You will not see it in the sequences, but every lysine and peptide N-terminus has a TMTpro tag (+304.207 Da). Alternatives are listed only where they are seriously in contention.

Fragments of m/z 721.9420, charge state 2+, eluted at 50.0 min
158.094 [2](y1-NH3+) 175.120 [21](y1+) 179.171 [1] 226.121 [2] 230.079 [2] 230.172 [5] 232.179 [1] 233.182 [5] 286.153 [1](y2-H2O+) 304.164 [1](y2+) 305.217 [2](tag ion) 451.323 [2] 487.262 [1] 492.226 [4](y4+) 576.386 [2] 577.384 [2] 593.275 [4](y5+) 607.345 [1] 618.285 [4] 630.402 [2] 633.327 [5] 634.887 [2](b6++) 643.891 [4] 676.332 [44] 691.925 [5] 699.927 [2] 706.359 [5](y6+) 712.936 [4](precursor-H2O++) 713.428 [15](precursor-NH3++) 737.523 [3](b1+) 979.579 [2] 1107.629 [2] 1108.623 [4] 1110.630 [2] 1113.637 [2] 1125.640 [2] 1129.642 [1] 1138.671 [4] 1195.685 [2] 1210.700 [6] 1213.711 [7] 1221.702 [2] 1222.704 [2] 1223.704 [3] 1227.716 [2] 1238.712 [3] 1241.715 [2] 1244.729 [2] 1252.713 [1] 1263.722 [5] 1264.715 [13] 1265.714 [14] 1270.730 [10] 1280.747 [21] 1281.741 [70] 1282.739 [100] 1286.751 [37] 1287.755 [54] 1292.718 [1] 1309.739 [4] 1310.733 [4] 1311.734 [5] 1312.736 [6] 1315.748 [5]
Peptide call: KLTGMER, probability 0.90
Formula: C50[13C]14H113N13[15N]4O17S | Theoretical neutral mass: 1441.8572 Da | Precursor mass error: +8.5 ppm | Explained intensity: 12% | Backbone bonds with an ion: 5 of 6 | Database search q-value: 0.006 | Protein match: Spectrin beta chain, non-erythrocytic 1 (Sptbn1, Q62261) | Protein positions: 997-1003 | Species: Mus musculus | Order not shown by the fragments: G4-M5

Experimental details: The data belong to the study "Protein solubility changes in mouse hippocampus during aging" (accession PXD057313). Sample from Mus musculus. Sample conditions: run type: fraction series; material: hippocampus; fraction: 13. The sample was digested using trypsin. Fragmentation: HCD; instrument: Orbitrap Exploris 480.